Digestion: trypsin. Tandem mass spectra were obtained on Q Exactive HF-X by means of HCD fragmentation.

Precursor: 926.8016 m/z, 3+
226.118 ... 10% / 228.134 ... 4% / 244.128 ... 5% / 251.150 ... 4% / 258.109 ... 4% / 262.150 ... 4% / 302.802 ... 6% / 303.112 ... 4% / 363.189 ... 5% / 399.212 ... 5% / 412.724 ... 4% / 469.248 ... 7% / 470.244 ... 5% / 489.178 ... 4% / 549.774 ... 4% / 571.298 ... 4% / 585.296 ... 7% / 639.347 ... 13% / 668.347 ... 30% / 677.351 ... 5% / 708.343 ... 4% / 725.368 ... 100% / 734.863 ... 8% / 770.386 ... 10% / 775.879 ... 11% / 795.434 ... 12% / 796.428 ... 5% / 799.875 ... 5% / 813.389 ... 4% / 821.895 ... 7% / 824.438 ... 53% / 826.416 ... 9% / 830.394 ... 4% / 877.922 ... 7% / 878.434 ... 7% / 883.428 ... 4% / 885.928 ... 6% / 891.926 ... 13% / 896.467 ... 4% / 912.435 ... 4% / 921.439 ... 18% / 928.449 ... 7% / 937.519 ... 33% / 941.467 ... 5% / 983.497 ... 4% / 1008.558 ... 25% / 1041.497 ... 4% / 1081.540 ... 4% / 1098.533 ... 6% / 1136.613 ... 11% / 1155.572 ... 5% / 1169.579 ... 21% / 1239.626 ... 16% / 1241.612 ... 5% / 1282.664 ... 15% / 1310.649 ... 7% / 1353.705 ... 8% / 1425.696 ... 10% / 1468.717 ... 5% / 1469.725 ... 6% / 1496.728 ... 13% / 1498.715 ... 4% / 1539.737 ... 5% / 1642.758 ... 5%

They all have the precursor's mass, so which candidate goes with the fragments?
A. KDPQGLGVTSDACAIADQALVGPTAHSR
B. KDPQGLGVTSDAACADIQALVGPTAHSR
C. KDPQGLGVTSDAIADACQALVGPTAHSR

C = KDPQGLGVTSDAIADACQALVGPTAHSR.

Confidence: confident, 99%
Annotated peaks: 725.368 [y7], 824.438 [y8], 937.519 [y9], 668.347 [y6], 1008.558 [y10], 1169.579 [b12], 921.439 [b19(2+)], 1239.626 [y12], 1282.664 [b13], 1496.728 [y15], 639.347 [b6], 795.434 [b8], 1136.613 [y11], 1425.696 [y14], 226.118 [b2-H2O], 770.386 [b16(2+)], 1353.705 [b14], 734.863 [b15(2+)], 469.248 [b4], 821.895 [b17(2+)], 1310.649 [y13], 585.296 [b12(2+)], 1469.725 [b15 iso1], 885.928 [b18(2+)], 1098.533 [b11], 1642.758 [b17], 677.351 [b14(2+)], 1468.717 [b15], 363.189 [y7(2+)], 1539.737 [b16], 399.212 [y3], 244.128 [b2], 1155.572 [y24(2+)], 470.244 [y4], 549.774 [b11(2+)], 912.435 [b19-H2O(2+)], 228.134 [int GLG], 262.150 [y2], 983.497 [b10], 708.343 [y7-NH3], 258.109 [int ADA], 813.389 [b17-NH3(2+)], 896.467 [b9], 571.298 [y5], 303.112 [int ACQ], 412.724 [y8(2+)]